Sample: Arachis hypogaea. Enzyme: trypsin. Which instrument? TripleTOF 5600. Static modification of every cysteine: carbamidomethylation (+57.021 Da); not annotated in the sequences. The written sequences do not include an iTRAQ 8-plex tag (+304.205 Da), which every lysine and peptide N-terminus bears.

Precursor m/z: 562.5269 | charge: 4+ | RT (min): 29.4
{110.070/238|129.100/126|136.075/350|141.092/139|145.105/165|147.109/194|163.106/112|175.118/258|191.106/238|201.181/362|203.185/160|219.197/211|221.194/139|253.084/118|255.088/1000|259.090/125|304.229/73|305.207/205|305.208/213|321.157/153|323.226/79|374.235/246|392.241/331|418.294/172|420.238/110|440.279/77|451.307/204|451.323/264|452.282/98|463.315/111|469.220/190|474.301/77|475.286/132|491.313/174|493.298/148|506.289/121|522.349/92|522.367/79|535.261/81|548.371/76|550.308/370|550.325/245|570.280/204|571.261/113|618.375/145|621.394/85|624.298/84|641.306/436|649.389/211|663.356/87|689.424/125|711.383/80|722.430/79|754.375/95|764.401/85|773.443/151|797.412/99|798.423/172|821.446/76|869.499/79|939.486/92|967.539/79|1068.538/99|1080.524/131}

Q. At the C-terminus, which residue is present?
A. Arginine, written R.

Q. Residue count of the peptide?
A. It contains 19 residues.

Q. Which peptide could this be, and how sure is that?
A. STGVDGSGDVEANLATMYR
ID confidence: confident, 99%

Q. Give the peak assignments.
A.
mz,ion
136.075,imm Y
175.118,y1
321.157,y5(2+)
392.241,b1
469.220,y3
475.286,b2-H2O
493.298,b2
550.308,b3
570.280,y4
641.306,y5
649.389,b4
764.401,b5
821.446,b6
939.486,y8
1080.524,b9

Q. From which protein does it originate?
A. Tyrosinase copper-binding domain-containing protein (Ahy_A03g010959, A0A445DP80), residues 264 to 282; it is shared, with other genes numbering 1.

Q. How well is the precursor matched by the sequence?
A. The computed m/z is 562.5271; the error is therefore -0.3 ppm.

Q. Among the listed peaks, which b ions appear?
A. b1, b2, b3, b4, b5, b6 and b9.

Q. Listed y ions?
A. y1, y3, y4, y5 and y8.